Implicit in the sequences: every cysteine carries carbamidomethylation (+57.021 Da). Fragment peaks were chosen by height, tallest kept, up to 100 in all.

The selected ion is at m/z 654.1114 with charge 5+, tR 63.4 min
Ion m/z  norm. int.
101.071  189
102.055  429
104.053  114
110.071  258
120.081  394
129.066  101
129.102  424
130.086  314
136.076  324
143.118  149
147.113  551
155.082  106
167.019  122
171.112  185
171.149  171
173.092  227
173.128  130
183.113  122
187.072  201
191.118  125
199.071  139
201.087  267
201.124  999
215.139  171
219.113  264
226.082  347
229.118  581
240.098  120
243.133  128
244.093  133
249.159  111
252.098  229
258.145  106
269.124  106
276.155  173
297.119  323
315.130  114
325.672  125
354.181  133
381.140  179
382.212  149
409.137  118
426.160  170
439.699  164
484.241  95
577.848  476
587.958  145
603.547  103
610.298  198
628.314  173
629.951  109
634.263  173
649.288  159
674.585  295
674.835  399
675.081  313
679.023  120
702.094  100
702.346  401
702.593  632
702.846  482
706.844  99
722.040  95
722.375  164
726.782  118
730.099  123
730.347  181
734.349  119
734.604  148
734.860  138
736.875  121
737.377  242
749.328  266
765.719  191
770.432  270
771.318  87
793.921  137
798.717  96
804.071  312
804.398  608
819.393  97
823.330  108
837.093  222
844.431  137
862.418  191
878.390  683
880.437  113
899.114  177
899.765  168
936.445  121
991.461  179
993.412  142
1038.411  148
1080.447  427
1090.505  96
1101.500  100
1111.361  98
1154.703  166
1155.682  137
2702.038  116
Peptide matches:
1. ENAEQGEVDMESHRN[+0.9840]ANAEPAVQRTLLEK [60%]
2. ENAEQ[+0.9840]GEVDMESHRNANAEPAVQRTLLEK [15%]
3. ENAEQGEVDMESHRNAN[+0.9840]AEPAVQRTLLEK [10%]
Protein's organism: Homo sapiens
Measured neutral mass: 3265.521 Da
What each peak is for the leading candidate: y1 at 147.113 | y10++ at 577.848 | a1 at 102.055 | y1-H2O at 129.102 | b2-H2O at 226.082 | b3-H2O at 297.119 | y1-NH3 at 130.086 | y21+++ at 804.071 | y14++ at 770.432 | immonium H at 110.071 | y22+++ at 837.093 | y20+++ at 765.719 | immonium Q at 101.071 | y24+++ at 899.114 | y2 at 276.155 | b4-H2O at 426.160 | y10 at 1154.703 | y19+++ 13C at 722.375 | b2 at 244.093 | y18+++ at 679.023 | immonium M at 104.053 | b3 at 315.130 | y2-H2O at 258.145 | y19+++ at 722.040
Probably co-isolated: DLSDPFNDEEK/2 at m/z 654.78, with b2 at 229.118 | y5 at 634.263 | y7 at 878.390 | y8 at 993.412 | y9 at 1080.447

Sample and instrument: The sample originates from Homo sapiens. The sample: method: Q Exactive, LC-MS/MS. Digestion enzyme: trypsin. The technique used to fragment the peptides was HCD.